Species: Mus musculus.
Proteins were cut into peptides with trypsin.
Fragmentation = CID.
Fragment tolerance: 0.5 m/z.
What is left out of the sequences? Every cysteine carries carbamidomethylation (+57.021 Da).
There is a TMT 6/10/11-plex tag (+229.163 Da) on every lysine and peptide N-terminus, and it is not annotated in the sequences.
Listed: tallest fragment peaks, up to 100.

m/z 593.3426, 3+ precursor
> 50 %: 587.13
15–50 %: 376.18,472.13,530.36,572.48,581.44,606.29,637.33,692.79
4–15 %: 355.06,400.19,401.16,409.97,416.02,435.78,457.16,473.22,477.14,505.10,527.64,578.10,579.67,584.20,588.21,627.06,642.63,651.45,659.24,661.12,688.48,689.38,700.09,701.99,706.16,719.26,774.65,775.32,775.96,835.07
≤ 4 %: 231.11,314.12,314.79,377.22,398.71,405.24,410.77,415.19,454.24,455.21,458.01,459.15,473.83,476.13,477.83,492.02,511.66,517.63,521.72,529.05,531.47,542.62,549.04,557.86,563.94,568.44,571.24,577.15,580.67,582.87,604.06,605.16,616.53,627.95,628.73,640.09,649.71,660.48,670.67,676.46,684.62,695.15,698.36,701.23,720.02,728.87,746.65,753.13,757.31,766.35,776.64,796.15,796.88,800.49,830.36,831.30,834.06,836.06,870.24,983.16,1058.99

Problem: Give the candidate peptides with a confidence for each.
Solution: ESCILNLLTEK
Chance of being right: 85%

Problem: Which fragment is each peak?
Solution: 376.18 is y1; 505.10 is y2; 637.33 is b9++; 701.99 is b10++; 692.79 is b10-H2O++; 530.36 is y7++ or b7++; 587.13 is y8++ or b8++; 606.29 is y3 or b3; 377.22 is y1 isotope